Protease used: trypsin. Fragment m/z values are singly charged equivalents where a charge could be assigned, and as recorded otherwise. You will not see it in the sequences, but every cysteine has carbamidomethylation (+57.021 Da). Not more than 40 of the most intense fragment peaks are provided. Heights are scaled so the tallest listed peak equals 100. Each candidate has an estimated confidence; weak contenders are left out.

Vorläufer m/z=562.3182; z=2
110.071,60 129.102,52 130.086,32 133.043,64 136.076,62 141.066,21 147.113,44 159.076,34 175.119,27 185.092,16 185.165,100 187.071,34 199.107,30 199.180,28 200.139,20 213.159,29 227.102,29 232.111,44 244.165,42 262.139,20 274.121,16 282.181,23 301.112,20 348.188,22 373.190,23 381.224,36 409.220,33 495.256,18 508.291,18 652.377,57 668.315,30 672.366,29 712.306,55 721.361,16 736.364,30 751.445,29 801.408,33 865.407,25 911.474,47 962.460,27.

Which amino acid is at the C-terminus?
Lysine (K)

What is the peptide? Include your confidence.
VLCVSALHPK (0.99)

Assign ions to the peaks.
147.113: y1
244.165: y2
381.224: y3
652.377: y6
751.445: y7
911.474: y8
213.159: b2
373.190: b3
129.102: y1-H2O
130.086: y1-NH3
185.165: a2
409.220: internal SALH
110.071: imm(H)
133.043: imm(C(cam))

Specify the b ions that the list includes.
b2 and b3.

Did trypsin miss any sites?
Missed cleavages: none.

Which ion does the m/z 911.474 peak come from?
Identity of m/z 911.474: y8 - the last 8 residues (CVSALHPK), charge 1+.